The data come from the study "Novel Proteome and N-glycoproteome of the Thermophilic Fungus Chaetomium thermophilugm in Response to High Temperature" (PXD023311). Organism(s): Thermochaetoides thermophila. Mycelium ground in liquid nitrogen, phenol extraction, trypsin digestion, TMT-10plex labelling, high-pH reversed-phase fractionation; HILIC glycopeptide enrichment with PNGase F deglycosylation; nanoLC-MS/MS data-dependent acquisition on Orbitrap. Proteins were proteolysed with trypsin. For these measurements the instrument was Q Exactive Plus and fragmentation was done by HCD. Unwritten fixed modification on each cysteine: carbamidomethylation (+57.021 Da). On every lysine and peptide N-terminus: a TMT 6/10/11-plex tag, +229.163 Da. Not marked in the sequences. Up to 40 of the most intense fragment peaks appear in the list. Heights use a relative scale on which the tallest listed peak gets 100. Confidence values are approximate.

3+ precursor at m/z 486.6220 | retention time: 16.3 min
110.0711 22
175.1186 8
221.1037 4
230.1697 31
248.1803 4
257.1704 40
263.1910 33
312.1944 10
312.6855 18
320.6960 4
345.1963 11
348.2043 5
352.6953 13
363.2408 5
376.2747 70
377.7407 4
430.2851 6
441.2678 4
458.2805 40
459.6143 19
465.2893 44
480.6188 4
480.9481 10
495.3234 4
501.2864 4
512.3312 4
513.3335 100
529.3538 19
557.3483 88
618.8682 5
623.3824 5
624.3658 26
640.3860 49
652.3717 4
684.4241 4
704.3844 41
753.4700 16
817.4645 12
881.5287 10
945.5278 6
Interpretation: DLVM(+15.99)LQHK [99%]
Modified residues: oxidation on M4 | Monoisotopic mass: 1456.8478 Da | Matched intensity: 84% | Source protein: Saccharopine dehydrogenase [NADP(+), L-glutamate-forming] (CTHT_0065790, G0SGC1) | Location: 359-366 | Taxon: Chaetomium thermophilum | Precursor neutral mass: 1456.844 Da | Stretches of unproven order: none
Explained peaks: imm H at 110.0711; whole tag at 230.1697; y2++ at 257.1704; y3-NH3++ at 312.6855; b1 at 345.1963; y1 at 376.2747; y4++ at 377.7407; a2 at 430.2851; b2 at 458.2805; precursor-CH4SO+++ at 465.2893; precursor-H2O+++ at 480.6188; precursor-NH3+++ at 480.9481; y2-H2O at 495.3234; y2 at 513.3335; a3 at 529.3538; b3 at 557.3483; y3-H2O at 623.3824; y3-NH3 at 624.3658; b4-CH4SO at 640.3860; b4 at 704.3844; b5-CH4SO at 753.4700; b5 at 817.4645; b6-CH4SO at 881.5287; b6 at 945.5278